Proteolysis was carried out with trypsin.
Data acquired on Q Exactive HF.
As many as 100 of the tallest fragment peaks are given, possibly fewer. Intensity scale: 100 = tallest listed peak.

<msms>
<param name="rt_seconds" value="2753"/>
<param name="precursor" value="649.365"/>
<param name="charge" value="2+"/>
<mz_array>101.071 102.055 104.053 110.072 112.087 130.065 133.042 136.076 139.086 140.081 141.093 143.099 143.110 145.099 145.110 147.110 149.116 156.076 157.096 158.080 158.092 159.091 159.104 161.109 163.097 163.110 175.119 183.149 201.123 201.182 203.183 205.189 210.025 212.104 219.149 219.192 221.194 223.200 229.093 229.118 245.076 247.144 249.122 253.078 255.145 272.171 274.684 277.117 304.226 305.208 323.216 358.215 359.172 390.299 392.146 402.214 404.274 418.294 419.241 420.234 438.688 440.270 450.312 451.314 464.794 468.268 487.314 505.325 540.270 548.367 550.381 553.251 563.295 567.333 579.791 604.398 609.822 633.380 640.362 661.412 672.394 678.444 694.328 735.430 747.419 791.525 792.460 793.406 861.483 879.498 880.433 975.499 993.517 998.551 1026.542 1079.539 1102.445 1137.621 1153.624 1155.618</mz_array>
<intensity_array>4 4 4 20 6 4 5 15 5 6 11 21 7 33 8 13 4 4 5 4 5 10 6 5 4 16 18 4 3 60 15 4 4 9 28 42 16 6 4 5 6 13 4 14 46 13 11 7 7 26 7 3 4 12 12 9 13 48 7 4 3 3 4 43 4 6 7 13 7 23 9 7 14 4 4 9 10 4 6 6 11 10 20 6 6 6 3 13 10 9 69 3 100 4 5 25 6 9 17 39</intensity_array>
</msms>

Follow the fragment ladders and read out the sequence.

Precursor neutral mass is 1296.715 Da (m/z 649.365, charge state 2+).

y ladder as read from the C-terminus, with water plus a proton (19.018) as the base:
y1 175.119: +156.101 = R
y2 272.171: +97.052 = P
y3 419.241: +147.070 = F
y5 563.295: +144.054 = maybe G + S; order not shown
y6 694.328: +131.033 = M
y7 793.406: +99.078 = V
y8 880.433: +87.027 = S
The whole peptide (MH+) lies 417.29 above the last y ion, matching L/I with the terminal +304.21

In the b series, reading runs from the N-terminus and begins at a proton (1.007):
b1 418.294: +417.287 = L/I with the terminal +304.21
b2 505.325: +87.031 = S
b3 604.398: +99.073 = V
b4 735.430: +131.032 = M
b5 792.460: +57.030 = G
b6 879.498: +87.038 = S
How far from the last b ion to MH+ minus water? 400.21 = residues not identified by this step

Matched peptide: (itraq8)-LSVMGSFPR. Calculated mass: 1296.717 Da. The ladders do not distinguish L from I.

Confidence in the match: 99%
Ions assigned: 104.053: immonium M; 112.087: immonium R-17; 158.092: y1-17; 175.119: y1; 255.145: y2-17; 272.171: y2; 390.299: a1; 402.214: y3-17; 418.294: b1; 419.241: y3; 487.314: b2-18; 505.325: b2; 563.295: y5; 604.398: b3; 640.362: precursor-18^2; 694.328: y6; 735.430: b4; 792.460: b5; 793.406: y7; 861.483: b6-18; 879.498: b6; 880.433: y8; 1026.542: b7